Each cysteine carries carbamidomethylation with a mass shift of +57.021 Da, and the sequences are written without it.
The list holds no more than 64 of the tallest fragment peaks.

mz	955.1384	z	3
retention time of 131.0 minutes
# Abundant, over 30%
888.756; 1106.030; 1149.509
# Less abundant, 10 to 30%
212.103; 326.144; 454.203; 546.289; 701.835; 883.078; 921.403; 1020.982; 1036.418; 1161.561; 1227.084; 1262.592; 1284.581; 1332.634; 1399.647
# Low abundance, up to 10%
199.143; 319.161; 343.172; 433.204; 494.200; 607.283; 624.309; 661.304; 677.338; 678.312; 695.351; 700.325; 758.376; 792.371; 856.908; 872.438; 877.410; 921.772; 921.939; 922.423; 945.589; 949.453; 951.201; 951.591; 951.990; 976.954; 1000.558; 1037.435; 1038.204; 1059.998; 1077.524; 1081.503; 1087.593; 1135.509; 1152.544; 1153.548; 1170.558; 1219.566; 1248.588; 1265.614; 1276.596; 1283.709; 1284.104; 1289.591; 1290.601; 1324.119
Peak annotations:
* 888.756 = y24^3
* 1106.030 = y20^2
* 1149.509 = y10
* 1020.982 = y18^2
* 1332.634 = y24^2
* 212.103 = internal PN
* 1262.592 = y11
* 1036.418 = y9
* 546.289 = y5
* 454.203 = internal PNNQ
* 1227.084 = y22^2
* 921.403 = y8
* 1399.647 = y12
* 326.144 = internal PNN
* 1161.561 = y21-NH3^2
* 1077.524 = y19^2
* 700.325 = y12^2
* 624.309 = internal PNNQGI
* 199.143 = b2
* 433.204 = y4
* 1324.119 = y24-NH3^2
* 319.161 = y3
* 661.304 = y6
* 976.954 = y17-NH3^2
* 1284.104 = y23^2
* 856.908 = y15^2
Rank 1: VVPNNQGIAQEEALHLIDEMDLNGDK selected as M+1 [0.90]
Mods: none
Calculated mass: 2861.3865 Da
Bond coverage: 16 of 25
Species: Homo sapiens
Neutral mass: 2862.393 Da (M+1 peak)

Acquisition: The sample was sourced from Homo sapiens. Experimental condition: material: cell lysate tryptic digest; method: 1D RP UHPLC-MS/MS, 180 min gradient. Fragmentation was done with HCD.